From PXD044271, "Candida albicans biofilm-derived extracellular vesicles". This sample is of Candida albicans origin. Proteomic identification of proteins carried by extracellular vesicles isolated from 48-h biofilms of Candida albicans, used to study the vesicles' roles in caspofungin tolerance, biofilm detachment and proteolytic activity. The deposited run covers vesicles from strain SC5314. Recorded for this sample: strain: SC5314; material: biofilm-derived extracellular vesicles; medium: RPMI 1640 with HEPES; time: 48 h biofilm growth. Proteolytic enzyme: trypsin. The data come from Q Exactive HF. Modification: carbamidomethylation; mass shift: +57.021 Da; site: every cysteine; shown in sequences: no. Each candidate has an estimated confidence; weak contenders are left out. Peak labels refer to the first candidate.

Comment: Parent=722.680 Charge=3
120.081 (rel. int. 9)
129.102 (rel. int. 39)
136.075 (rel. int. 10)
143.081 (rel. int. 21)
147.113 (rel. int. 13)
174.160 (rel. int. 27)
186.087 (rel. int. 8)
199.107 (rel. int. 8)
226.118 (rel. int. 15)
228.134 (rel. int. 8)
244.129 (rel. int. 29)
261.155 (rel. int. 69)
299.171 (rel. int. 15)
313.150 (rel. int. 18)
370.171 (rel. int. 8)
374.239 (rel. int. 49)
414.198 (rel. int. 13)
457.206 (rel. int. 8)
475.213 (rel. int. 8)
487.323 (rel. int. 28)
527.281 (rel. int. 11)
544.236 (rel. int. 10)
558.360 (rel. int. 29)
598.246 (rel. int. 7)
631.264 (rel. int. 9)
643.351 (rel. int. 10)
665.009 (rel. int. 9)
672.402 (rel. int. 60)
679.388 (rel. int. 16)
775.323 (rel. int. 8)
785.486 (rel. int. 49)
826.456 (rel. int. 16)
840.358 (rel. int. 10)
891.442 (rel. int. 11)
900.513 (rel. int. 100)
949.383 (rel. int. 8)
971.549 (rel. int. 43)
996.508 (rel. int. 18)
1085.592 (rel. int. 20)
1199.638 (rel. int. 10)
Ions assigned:
129.102	y1-H2O+
143.081	b2+
147.113	y1+
186.087	internal NA
226.118	b3-H2O+
228.134	internal LN
244.129	b3+
261.155	y2+
299.171	internal LNA
313.150	b4-H2O+
370.171	b5-H2O+
374.239	y3+
414.198	internal NADL
457.206	b6-H2O+
475.213	b6+
487.323	y4+
544.236	b7-H2O+
558.360	y5+
631.264	b8-H2O+
672.402	y6+
775.323	b10-H2O+
785.486	y7+
900.513	y8+
949.383	b12-H2O+
971.549	y9+
1085.592	y10+
1199.638	y11+
First choice: AATSGSSSGSSSNNADLNALINK
Assignment confidence: confident, 99%
Chemical formula: C85H144N28O38 | Calculated mass: 2165.0196 Da | Cleavages seen: 14 of 22 | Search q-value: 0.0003 | From protein: Op4p (OP4, A0A1D8PFJ9) | Protein's organism: Candida albicans | Residues the ladder does not order: S4-S6, S7-S12